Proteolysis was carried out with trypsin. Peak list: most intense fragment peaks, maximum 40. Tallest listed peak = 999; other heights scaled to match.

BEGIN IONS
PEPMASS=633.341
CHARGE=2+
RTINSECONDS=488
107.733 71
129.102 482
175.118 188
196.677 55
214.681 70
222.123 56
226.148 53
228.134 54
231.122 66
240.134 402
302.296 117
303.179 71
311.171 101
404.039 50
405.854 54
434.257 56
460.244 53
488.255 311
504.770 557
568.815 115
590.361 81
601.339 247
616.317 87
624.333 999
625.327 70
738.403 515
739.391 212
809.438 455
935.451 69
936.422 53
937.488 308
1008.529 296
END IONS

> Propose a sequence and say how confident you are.
1. EKAQAHINAGAR, probability 0.99

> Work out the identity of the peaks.
175.118 y1; 228.134 internal IN; 240.134 b2-H2O; 303.179 y3; 311.171 b3-H2O; 488.255 y5; 504.770 y10++; 568.815 y11++; 601.339 y6; 624.333 precursor-H2O++; 738.403 y7; 809.438 y8; 937.488 y9; 1008.529 y10